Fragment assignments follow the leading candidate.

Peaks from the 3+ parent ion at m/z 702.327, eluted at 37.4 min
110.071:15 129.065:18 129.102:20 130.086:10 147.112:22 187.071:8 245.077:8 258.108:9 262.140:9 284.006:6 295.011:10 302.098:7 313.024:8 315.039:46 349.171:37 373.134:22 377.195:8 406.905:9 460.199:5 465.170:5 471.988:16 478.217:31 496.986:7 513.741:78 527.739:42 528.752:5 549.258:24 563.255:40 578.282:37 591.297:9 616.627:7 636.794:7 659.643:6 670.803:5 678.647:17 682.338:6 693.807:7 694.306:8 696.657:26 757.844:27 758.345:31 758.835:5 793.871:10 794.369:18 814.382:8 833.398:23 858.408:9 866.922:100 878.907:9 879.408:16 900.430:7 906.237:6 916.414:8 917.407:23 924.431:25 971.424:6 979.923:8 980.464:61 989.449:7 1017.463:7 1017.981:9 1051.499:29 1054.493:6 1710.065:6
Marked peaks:
| m/z | ion |
|---|---|
| 147.112 | y1 |
| 262.140 | y2 |
| 349.171 | y3 |
| 478.217 | y4 |
| 591.297 | y5 |
| 833.398 | y7 |
| 980.464 | y8 |
| 1051.499 | y9 |
| 866.922 | y14 2+ |
| 924.431 | y15 2+ |
| 616.627 | y15 3+ |
| 659.643 | y16 3+ |
| 1017.463 | y17 2+ |
| 678.647 | y17 3+ |
| 129.065 | b2 |
| 258.108 | b3 |
| 373.134 | b4 |
| 917.407 | b8 |
| 527.739 | b9 2+ |
| 563.255 | b10 2+ |
| 636.794 | b11 2+ |
| 693.807 | b12 2+ |
| 757.844 | b13 2+ |
| 814.382 | b14 2+ |
| 878.907 | b15 2+ |
| 979.923 | b17 2+ |
| 129.102 | y1-H2O |
| 130.086 | y1-NH3 |
| 460.199 | y4-H2O |
| 858.408 | y14-NH3 2+ |
| 971.424 | b17-NH3 2+ |
| 696.657 | precursor-NH3 3+ |
| 187.071 | int(GE) |
| 245.077 | int(ED) |
| 302.098 | int(GED) |
| 682.338 | int(PYRQH) |
| 110.071 | immonium H |
| 694.306 | b12 2+ 13C |
| 758.345 | b13 2+ 13C |
| 879.408 | b15 2+ 13C |
Likeliest peptide: AGEDPYRQHAFNQLESDK
How sure: 99%
PTMs: none
Calculated monoisotopic mass: 2103.9610 Da
Matched intensity: 69%
Cleavages seen: 14 of 17
Source protein: Polypeptide N-acetylgalactosaminyltransferase 16 (GALNT16, Q8N428)
Location: 81-98
Precursor neutral mass: 2103.959 Da

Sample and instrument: Material from Homo sapiens was analysed. Proteins were subjected to digestion with trypsin. Tandem mass spectra were obtained by HCD.